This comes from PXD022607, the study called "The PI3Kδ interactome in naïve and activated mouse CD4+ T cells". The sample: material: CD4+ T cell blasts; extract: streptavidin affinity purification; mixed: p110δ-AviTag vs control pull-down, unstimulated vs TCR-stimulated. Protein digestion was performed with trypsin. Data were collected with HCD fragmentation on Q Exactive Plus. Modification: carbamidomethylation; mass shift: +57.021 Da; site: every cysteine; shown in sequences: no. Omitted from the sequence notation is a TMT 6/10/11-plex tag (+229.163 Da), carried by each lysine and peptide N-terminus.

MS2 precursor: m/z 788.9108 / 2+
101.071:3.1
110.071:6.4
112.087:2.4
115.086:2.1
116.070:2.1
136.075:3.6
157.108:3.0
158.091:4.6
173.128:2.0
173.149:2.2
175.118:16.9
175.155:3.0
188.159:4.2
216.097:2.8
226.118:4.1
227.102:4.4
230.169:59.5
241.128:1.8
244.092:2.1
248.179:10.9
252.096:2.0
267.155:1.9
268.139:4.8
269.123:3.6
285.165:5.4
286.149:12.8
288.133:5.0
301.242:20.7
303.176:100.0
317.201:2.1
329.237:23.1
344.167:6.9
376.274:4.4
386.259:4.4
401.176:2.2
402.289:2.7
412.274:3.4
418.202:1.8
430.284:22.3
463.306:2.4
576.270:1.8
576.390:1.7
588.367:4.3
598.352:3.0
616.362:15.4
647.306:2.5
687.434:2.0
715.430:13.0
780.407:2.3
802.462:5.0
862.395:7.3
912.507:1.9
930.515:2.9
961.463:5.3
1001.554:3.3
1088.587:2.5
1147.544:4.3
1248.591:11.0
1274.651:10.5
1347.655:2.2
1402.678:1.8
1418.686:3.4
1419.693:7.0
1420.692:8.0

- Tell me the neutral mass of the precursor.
  Computed: 1575.807 Da. Method: (m/z − 1.00728) × 2.

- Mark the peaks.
  175.118 -> y1; 303.176 -> y2; 418.202 -> y3; 576.270 -> y5; 647.306 -> y6; 862.395 -> y8; 961.463 -> y9; 1147.544 -> y10; 1248.591 -> y11; 329.237 -> b1; 430.284 -> b2; 616.362 -> b3; 715.430 -> b4; 802.462 -> b5; 930.515 -> b6; 1001.554 -> b7; 1088.587 -> b8; 1274.651 -> b10; 157.108 -> y1-18; 158.091 -> y1-17; 285.165 -> y2-18; 286.149 -> y2-17; 401.176 -> y3-17; 412.274 -> b2-18; 598.352 -> b3-18; 912.507 -> b6-18; 301.242 -> a1; 402.289 -> a2; 588.367 -> a3; 687.434 -> a4; 780.407 -> precursor-17^2+; 216.097 -> SQ internal; 244.092 -> DQ internal; 288.133 -> TW internal; 101.071 -> Imm-Q; 112.087 -> Imm-R-17; 230.169 -> tag ion

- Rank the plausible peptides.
  VTWVSQASADQR 99%

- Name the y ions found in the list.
  y1, y2, y3, y5, y6, y8, y9, y10 and y11.

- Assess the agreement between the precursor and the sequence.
  We calculate m/z 788.9177, so the error is -8.7 ppm.

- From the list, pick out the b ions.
  b1, b2, b3, b4, b5, b6, b7, b8 and b10.

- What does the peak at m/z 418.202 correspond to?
  The peak at m/z 418.202 is the ion y3, which here means the last 3 residues (DQR), charge 1+.